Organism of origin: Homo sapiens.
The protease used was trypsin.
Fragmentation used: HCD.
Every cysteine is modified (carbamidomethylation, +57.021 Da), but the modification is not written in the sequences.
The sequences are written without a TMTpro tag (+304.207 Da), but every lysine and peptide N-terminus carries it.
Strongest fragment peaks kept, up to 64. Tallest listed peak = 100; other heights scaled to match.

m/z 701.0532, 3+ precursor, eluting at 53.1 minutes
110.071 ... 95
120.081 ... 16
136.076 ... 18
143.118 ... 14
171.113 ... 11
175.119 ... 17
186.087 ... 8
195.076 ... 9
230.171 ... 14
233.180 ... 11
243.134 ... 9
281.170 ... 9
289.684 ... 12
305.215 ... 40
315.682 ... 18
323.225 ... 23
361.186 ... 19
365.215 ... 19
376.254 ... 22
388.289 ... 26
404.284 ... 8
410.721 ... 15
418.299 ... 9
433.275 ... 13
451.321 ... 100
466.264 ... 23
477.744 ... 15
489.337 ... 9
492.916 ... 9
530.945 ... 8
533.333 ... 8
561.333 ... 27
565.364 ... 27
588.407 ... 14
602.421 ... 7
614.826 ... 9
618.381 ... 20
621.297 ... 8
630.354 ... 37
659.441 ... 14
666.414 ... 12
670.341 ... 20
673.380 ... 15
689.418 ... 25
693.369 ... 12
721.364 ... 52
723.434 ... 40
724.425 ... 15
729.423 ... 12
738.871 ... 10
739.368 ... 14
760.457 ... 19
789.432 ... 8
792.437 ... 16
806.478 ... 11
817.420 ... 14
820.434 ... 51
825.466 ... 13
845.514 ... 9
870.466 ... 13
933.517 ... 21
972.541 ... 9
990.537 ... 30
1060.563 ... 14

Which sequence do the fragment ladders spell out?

For precursor m/z 701.0532 and charge 3+: neutral mass 2100.138 Da.

From the C-terminus, the y series, with water plus one proton (19.018) as its origin:
y1 451.321: +432.303 = K(+304.21)
y2 565.364: +114.043 = N
y3 666.414: +101.050 = T
y4 723.434: +57.020 = G
y5 870.466: +147.032 = M(+15.99)
From the last y ion to the intact peptide (MH+): 1230.68 = a gap (residues unknown)

b ladder as read from the N-terminus, with a proton (1.007) as the base:
b1 376.254: +375.247 = A with the terminal +304.21
b2 433.275: +57.021 = G
b3 561.333: +128.058 = Q
b4 721.364: +160.031 = C(+57.02)
b5 820.434: +99.070 = V
b6 933.517: +113.083 = L/I
b7 990.537: +57.020 = G

The complement of y 870.466 lies 241.15 from b 990.537: tentatively L/I + Q, order unknown

Partial sequence: AGQCVLG<gap 241.15>M(+15.99)GTNK. Leu and Ile weigh the same, so both are written L.

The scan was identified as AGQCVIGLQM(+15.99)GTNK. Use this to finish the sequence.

- LQ: calculated 241.143, observed 241.15
Calculated mass 2100.132 Da; observed 2100.138 Da.

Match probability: 99%
Explained peaks:
305.215: tag ion
376.254: b1
433.275: b2
451.321: y1
533.333: a3
561.333: b3
565.364: y2
666.414: y3
693.369: a4
721.364: b4
723.434: y4
792.437: a5
820.434: b5
870.466: y5
933.517: b6
990.537: b7